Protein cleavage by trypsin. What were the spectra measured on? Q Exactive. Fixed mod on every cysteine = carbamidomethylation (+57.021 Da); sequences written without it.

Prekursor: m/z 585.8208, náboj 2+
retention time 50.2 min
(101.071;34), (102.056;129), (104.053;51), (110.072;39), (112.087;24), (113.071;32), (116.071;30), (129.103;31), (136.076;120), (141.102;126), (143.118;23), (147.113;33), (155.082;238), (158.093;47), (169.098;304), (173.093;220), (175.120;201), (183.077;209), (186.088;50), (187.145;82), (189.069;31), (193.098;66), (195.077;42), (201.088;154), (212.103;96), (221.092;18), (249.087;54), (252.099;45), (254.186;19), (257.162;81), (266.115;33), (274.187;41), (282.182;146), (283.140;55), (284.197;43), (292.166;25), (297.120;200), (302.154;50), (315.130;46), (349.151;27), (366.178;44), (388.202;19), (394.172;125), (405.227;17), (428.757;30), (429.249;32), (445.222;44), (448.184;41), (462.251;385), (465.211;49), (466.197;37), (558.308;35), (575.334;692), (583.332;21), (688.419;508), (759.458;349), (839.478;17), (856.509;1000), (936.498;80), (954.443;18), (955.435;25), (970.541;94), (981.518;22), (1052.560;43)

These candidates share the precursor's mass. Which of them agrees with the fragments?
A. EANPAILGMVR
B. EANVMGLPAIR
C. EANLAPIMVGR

Option A: EANPAILGMVR. b and y ions matched to peaks: 12 for A, 6 for B and 8 for C.

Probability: 0.99
Peak assignments:
ion	m/z
a_1	102.056
imm M	104.053
imm R-NH3	112.087
internal-PA-CO	141.102
y_1-NH3	158.093
internal-PA	169.098
a_2	173.093
y_1	175.120
b_2-H2O	183.077
internal-AN	186.088
internal-GM	189.069
b_2	201.088
internal-NP	212.103
y_2-NH3	257.162
y_2	274.187
internal-PAI	282.182
internal-ANP	283.140
internal-ILG	284.197
b_3-H2O	297.120
internal-LGM	302.154
b_3	315.130
y_3-NH3	388.202
b_4-H2O	394.172
y_3	405.227
y_8(2+)	428.757
y_4-NH3	445.222
y_4	462.251
b_5-H2O	465.211
b_5-NH3	466.197
y_5-NH3	558.308
y_5	575.334
internal-PAILGM	583.332
y_6	688.419
y_7	759.458
y_8-NH3	839.478
y_8	856.509
y_9	970.541